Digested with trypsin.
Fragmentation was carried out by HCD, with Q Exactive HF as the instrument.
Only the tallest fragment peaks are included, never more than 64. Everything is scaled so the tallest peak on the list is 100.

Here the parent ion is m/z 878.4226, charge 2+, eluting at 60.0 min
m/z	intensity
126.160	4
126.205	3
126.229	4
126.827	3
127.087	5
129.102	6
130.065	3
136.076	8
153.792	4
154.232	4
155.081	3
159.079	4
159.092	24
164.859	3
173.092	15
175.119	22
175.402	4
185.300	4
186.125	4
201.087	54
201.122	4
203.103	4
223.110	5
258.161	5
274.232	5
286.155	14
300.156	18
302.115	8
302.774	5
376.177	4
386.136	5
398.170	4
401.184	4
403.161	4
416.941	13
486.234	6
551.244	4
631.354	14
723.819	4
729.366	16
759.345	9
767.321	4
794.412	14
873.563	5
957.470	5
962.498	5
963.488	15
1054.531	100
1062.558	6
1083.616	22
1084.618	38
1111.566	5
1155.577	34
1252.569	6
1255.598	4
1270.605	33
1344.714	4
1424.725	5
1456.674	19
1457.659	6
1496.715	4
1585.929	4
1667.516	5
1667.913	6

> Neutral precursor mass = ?
By the relation M = (m/z − 1.00728) × 2, M is 1754.831 Da.

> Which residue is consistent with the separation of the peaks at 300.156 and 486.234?
The step is 186.078; tryptophan (W) has residue mass 186.079 and matches it.

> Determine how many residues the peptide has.
14 residues in total.

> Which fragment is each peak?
[(136.076, "Imm-Y"), (159.092, "Imm-W"), (173.092, "a2"), (175.119, "y1"), (201.087, "b2"), (258.161, "internal VW-CO"), (286.155, "internal VW"), (300.156, "b3"), (302.115, "internal WD"), (401.184, "internal VWD"), (403.161, "internal WDT"), (486.234, "b4"), (631.354, "y5"), (794.412, "y6"), (957.470, "y7"), (1054.531, "y8"), (1155.577, "y9"), (1270.605, "y10"), (1456.674, "y11")]

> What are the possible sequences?
  AEVWDTPYYTNQLR (firm, 99%)

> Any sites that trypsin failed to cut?
There are none.